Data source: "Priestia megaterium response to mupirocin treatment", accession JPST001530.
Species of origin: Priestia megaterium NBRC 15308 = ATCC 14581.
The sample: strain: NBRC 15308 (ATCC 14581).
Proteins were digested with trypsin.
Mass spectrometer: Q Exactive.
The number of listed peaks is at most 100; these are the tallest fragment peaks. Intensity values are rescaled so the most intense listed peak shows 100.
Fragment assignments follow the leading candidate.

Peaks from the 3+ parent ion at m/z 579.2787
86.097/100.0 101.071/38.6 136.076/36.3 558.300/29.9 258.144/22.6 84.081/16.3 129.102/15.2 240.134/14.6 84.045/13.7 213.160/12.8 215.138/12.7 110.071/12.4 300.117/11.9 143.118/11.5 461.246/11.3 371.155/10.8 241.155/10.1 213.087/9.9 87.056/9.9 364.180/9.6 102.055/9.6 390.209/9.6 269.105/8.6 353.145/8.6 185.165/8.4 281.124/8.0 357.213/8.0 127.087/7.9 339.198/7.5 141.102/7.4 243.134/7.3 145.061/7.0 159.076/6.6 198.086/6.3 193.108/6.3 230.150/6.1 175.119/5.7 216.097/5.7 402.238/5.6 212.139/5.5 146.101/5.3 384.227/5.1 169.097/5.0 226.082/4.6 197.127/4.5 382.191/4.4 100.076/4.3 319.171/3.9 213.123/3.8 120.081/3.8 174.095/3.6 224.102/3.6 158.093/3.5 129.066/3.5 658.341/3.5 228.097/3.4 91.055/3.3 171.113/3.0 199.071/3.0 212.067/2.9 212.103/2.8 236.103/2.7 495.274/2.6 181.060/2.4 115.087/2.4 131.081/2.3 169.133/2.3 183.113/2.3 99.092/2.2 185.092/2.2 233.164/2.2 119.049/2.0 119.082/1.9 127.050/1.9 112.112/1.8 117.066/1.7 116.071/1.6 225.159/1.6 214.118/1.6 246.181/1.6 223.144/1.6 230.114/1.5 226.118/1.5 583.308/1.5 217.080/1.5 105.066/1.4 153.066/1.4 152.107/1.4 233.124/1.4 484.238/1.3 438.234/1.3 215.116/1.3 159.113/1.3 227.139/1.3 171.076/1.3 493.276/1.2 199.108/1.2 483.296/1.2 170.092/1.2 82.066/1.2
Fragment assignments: 84.045 (imm E-H2O); 86.097 (imm L/I); 87.056 (imm N); 102.055 (imm E); 110.071 (imm H); 136.076 (imm Y); 158.093 (y1-NH3); 175.119 (y1); 198.086 (int(ASG-H2O)); 212.103 (int(AAS-H2O)); 215.116 (y2-NH3); 216.097 (int(ASG)); 230.114 (int(AAS)); 240.134 (int(PAA)); 269.105 (b2); 319.171 (y3); 364.180 (b3-H2O); 382.191 (b3); 390.209 (y4); 461.246 (y5); 495.274 (b4); 558.300 (y6); 658.341 (b5)
First choice: HMLIYYNNEPAASGR, 99%
Modified residues: none
Monoisotopic mass: 1734.8148 Da
Precursor mass error: -0.3 ppm
Matched intensity: 44%
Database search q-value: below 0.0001
Source protein: Acetyltransferase family protein (BG04_4956, A0A0B6ASB7)
Protein's organism: Priestia megaterium